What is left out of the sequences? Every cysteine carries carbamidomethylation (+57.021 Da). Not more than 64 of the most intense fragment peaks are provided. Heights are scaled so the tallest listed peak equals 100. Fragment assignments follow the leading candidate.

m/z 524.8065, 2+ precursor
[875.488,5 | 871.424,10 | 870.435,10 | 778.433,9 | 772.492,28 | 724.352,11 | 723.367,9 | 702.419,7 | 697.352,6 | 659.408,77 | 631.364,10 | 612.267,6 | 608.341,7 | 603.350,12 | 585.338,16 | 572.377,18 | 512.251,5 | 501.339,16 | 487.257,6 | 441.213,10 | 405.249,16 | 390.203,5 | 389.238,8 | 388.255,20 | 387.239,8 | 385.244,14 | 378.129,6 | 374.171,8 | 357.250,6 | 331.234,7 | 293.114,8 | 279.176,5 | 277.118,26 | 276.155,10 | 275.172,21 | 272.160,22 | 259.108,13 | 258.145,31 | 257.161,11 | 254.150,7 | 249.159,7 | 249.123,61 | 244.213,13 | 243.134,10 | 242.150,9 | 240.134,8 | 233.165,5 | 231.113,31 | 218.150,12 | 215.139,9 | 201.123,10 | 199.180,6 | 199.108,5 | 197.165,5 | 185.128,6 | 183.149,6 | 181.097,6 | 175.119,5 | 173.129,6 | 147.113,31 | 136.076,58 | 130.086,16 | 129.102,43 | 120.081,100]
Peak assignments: 120.081 = imm(F), 129.102 = y(1)-H2O, 130.086 = y(1)-NH3, 147.113 = y(1), 173.129 = IS-CO internal, 185.128 = AL internal, 201.123 = IS internal, 242.150 = LQ internal, 249.123 = a(2), 254.150 = ISA-H2O internal, 257.161 = y(2)-H2O, 258.145 = y(2)-NH3, 259.108 = b(2)-H2O, 272.160 = ISA internal, 275.172 = y(2), 277.118 = b(2), 385.244 = ISAL internal, 388.255 = y(3), 390.203 = b(3), 501.339 = y(4), 572.377 = y(5), 659.408 = y(6), 772.492 = y(7)
Best hit: EFISALLQK, probability 99%
Monoisotopic mass: 1047.5964 Da
Error: +1.9 ppm
Intensity explained: 59%
Bonds covered: 7 of 8
Organism: Entamoeba histolytica

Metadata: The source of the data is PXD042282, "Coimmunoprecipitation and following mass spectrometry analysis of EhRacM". Taxonomy: Entamoeba histolytica HM-1:IMSS. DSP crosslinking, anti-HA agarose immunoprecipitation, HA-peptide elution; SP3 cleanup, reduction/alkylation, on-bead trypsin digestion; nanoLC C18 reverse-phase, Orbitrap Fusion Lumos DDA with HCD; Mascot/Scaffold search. Conditions of this sample: strain: HM-1:IMSS; material: trophozoites; genotype: HA-EhRacM overexpression; treatment: DSP crosslinking; medium: BIS medium; extract: anti-HA co-immunoprecipitation eluate. Proteins were cut into peptides with trypsin. Spectra were acquired on Orbitrap Fusion Lumos.